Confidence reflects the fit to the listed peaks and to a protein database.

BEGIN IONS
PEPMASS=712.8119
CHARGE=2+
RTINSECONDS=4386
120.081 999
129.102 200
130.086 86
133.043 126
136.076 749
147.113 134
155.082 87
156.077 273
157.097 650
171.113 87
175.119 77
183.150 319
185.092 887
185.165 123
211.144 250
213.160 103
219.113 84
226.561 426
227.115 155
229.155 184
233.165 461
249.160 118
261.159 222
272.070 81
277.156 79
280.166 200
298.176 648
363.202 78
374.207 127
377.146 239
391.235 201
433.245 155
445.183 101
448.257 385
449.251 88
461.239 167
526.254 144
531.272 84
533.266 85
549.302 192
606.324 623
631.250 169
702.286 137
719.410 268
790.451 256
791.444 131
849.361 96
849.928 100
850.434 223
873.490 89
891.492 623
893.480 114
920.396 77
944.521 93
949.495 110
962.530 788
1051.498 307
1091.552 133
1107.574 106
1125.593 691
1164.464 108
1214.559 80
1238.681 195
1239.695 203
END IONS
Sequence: FLEDAFAGESMAH [fairly high, 95%]
Modifications: none | Calculated monoisotopic mass: 1423.6078 Da | Precursor error: +1.0 ppm | Intensity explained: 18% | Source protein: Rubrerythrin (CBS1_00155, A0ABX5QPG5) | Taxon: Fervidobacterium changbaicum | Neutral mass: 1423.609 Da | Residues the ladder does not order: F1-L2, E3-D4, G8-E9, S10-M11
Matched peaks: y1 (156.077), y2 (227.115), y4 (445.183), y6 (631.250), y7 (702.286), y8 (849.361), y9 (920.396), y11 (1164.464), b2 (261.159), a2 (233.165), F immonium (120.081)

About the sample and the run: Organism of origin: Fervidobacterium changbaicum. Conditions of this sample: strain: CBS-1; genome: CP026721. Proteins were digested with trypsin. The mass spectrometer was Orbitrap Exploris 480.